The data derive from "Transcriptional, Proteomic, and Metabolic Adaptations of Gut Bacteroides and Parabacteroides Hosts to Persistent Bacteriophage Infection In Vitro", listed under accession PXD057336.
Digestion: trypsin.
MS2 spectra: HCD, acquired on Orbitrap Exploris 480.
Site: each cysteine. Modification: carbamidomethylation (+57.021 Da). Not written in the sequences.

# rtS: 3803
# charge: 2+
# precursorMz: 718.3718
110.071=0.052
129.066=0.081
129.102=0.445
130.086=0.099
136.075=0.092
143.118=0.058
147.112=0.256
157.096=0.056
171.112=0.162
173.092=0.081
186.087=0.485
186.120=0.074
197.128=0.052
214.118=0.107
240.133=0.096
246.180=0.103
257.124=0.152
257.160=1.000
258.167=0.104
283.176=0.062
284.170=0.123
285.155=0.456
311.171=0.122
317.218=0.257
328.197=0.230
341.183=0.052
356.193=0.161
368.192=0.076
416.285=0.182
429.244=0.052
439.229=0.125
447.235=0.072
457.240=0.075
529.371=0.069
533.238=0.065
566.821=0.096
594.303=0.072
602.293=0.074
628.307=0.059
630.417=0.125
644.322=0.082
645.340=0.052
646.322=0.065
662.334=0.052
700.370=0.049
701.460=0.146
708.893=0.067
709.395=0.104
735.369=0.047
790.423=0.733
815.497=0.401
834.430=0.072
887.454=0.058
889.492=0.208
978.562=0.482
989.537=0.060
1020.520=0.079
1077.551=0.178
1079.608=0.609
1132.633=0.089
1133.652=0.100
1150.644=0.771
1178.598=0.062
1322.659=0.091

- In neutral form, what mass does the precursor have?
  Neutral mass: 1434.729 Da; formula: (m/z − 1.00728) × 2.

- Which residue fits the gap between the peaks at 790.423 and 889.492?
  Peak-to-peak difference 99.069; matches valine (V), residue mass 99.068.

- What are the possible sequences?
  IGSTGMVPVFYHK
Estimated confidence: near certain

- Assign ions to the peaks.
  - y6, 790.423
- y1-H2O, 129.102
- y1, 147.112
- y7, 889.492
- y9, 1077.551
- b2, 171.112
- y2, 284.170
- y1-NH3, 130.086
- b3-H2O, 240.133
- imm(Y), 136.075
- y12, 1322.659
- internal-PVFYH, 644.322
- y4, 594.303
- y3, 447.235
- b7, 646.322
- y10, 1178.598
- b7-H2O, 628.307
- a2, 143.118
- imm(H), 110.071
- b4-H2O, 341.183
Probably co-isolated: AGGVATYNATLVAVK (2+), giving b2 129.066, b3 186.087, y2 246.180, b4 285.155, y3 317.218, b5 356.193, y4 416.285, b6 457.240, y5 529.371, y6 630.417, y8 815.497, y9 978.562, y10 1079.608, y11 1150.644